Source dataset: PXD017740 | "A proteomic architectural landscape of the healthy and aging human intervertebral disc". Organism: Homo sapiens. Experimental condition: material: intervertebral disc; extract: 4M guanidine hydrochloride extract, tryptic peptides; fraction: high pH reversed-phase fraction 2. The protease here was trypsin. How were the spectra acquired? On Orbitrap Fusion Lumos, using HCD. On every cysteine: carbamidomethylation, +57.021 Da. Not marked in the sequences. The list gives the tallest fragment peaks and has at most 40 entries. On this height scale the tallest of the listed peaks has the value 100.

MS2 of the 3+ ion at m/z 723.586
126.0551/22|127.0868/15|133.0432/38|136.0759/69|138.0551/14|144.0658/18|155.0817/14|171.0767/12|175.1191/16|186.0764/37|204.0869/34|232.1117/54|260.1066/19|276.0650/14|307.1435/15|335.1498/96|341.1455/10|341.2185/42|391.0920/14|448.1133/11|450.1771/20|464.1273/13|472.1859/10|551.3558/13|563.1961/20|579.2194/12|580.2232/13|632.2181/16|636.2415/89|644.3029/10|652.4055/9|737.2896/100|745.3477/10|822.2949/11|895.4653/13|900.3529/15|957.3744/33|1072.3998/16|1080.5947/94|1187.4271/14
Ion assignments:
* 175.1191 = y1
* 335.1498 = y2
* 450.1771 = y3
* 579.2194 = y4
* 636.2415 = y5
* 737.2896 = y6
* 900.3529 = y7
* 957.3744 = y8
* 1072.3998 = y9
* 1187.4271 = y10
* 260.1066 = b2
* 563.1961 = b5
* 822.2949 = b7
* 133.0432 = a1
* 232.1117 = a2
* 276.0650 = internal CD
* 391.0920 = internal CDD
* 448.1133 = internal CDDG
* 464.1273 = internal N[Deamidated]GMC
* 136.0759 = imm Y
Ranking:
#1 CVN[Deamidated]GMCVCDDGYTGEDCR, fairly confident
Chemical formula: C81H125N25O35S5
Calculated mass: 2167.7373 Da
Bond coverage: 13 of 17
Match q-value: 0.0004
Protein's organism: Homo sapiens
Precursor neutral mass: 2167.736 Da
Order not shown by the fragments: C1-V2, N3-M5, C6-V7